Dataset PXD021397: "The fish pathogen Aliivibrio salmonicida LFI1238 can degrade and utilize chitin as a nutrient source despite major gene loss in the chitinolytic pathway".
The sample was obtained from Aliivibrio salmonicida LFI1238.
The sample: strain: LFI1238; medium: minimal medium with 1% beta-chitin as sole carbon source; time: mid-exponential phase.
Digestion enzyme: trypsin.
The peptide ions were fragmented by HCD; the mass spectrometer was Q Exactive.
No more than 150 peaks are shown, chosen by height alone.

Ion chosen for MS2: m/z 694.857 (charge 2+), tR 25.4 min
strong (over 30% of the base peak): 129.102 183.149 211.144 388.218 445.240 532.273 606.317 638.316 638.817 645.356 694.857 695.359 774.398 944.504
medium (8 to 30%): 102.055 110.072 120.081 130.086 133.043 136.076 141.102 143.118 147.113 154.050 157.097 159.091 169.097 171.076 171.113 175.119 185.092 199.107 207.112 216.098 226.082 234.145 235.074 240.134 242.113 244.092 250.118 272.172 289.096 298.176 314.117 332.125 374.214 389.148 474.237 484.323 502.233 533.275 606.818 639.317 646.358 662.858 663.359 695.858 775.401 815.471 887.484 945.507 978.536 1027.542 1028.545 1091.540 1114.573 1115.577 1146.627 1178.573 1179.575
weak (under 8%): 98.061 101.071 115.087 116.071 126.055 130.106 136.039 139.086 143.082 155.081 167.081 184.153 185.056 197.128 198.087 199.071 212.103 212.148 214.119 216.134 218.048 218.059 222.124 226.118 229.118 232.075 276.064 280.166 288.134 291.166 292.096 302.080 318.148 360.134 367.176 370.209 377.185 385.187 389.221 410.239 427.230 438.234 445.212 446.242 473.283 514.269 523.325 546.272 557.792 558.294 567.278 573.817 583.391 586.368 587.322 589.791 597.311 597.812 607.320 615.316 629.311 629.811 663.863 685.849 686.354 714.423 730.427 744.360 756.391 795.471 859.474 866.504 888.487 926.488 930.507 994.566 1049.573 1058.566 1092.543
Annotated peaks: 129.102 y1-H2O+ | 638.316 y13++ | 638.817 y13++ isotope | 183.149 a2+ | 944.504 y10+ | 774.398 y8+ | 694.857 prec++ | 445.240 y5+ | 695.359 prec++ isotope | 606.317 y13-CH4SO++ | 532.273 y6+ | 211.144 b2+ | 388.218 y4+ | 645.356 y7+ | 147.113 y1+ | 185.092 internal PS | 606.818 y13-CH4SO++ isotope | 945.507 y10+ isotope | 1178.573 y12+ | 1114.573 y12-CH4SO+ | 662.858 prec-CH4SO++ | 234.145 y2+ | 663.359 prec-CH4SO++ isotope | 157.097 internal PS-CO | 775.401 y8+ isotope | 1179.575 y12+ isotope | 1027.542 y11-CH4SO+ | 130.086 y1-NH3+ | 298.176 b3+ | 389.148 internal PSM[Oxidation]G | 1115.577 y12-CH4SO+ isotope | 235.074 internal SM[Oxidation] | 314.117 internal PSM[Oxidation]-H2O | 1091.540 y11+ | 474.237 a5+ | 502.233 b5+ | 533.275 y6+ isotope | 887.484 y9+ | 102.055 imm(E) | 639.317 y13++ 2nd isotope | 646.358 y7+ isotope | 332.125 internal PSM[Oxidation] | 1028.545 y11-CH4SO+ isotope | 242.113 internal SGP | 695.858 prec++ 2nd isotope | 438.234 b5-CH4SO+ | 1092.543 y11+ isotope | 167.081 internal PS-H2O | 756.391 y8-H2O+ | 389.221 y4+ isotope | 629.311 y13-H2O++ | 744.360 b7+ | 318.148 internal M[Oxidation]GI | 130.106 y1-H2O+ isotope | 446.242 y5+ isotope | 589.791 y12++ | 155.081 internal GP | 597.311 b6-H2O+ | 686.354 prec-H2O++ isotope | 663.863 prec-CH4SO++ 2nd isotope | 184.153 a2+ isotope | 546.272 y11++ | 629.811 y13-H2O++ isotope | 427.230 y5-H2O+ | 292.096 internal SM[Oxidation]G | 607.320 y13-CH4SO++ 2nd isotope | 615.316 b6+ | 587.322 a6+ | 888.487 y9+ isotope | 216.134 y2-H2O+ | 557.792 y12-CH4SO++ | 291.166 y3+ | 212.148 b2+ isotope | 280.166 b3-H2O+ | 558.294 y12-CH4SO++ isotope | 445.212 b4+ | 370.209 y4-H2O+ | 212.103 internal GPG | 685.849 prec-H2O++ | 926.488 y10-H2O+
Match: LPSM[Oxidation]GIELSGPGSK (0.99)
Mods: oxidation on M4 | Formula: C59H101N15O21S | Monoisotopic mass: 1387.7017 Da | Intensity explained: 71% | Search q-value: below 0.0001 | Precursor neutral mass: 1387.699 Da | Order not shown by the fragments: none
Likely interfering peptide: VAC[Carbamidomethyl]GAAEM[Oxidation]VPLVR (2+), giving 171.113 b2+ | 175.119 y1+ | 484.323 y4+ | 583.391 y5+ | 730.427 y6+ | 859.474 y7+ | 930.507 y8+ | 1058.566 y10+